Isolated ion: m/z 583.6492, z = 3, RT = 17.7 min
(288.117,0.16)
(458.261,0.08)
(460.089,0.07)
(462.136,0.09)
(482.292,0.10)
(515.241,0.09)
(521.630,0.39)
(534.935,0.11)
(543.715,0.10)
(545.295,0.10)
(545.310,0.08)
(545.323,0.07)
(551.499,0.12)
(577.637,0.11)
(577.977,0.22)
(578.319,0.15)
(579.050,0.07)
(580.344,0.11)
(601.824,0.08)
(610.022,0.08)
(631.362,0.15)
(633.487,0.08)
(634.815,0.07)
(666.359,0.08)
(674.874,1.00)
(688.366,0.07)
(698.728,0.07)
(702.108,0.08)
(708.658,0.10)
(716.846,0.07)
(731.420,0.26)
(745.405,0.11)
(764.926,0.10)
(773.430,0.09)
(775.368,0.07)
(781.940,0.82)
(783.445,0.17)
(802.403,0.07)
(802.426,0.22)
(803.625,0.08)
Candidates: {"DATLSGKRMQSLSLNK": "fairly confident, 90%"}
Calculated monoisotopic mass: 1747.9251 Da
Error: +0.4 ppm
Bond coverage: 6 of 15
Source protein: 28 kDa heat- and acid-stable phosphoprotein (Pdap1, Q3UHX2)
Residues: 166-181
Observed mass: 1747.926 Da
Order taken from the database: G6-S13, L14-K16
Identified fragments: {"y11(2+)": 631.362, "y12(2+)": 674.874, "y13(2+)": 731.420, "y14(2+)": 781.940, "y14(3+)": 521.630, "y15(3+)": 545.310, "b3": 288.117, "b13(2+)": 688.366, "y12-17(2+)": 666.359, "y14-17(2+)": 773.430, "precursor-18(3+)": 577.637, "precursor-17(3+)": 577.977}

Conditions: Material from Mus musculus was analysed. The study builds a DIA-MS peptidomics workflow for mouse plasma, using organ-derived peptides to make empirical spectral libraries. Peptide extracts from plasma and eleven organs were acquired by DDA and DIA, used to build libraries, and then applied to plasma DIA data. Sample conditions: material: liver; extract: endogenous peptide extract. Sample preparation did not include digestion with a protease. Mass spectrometer used: timsTOF HT.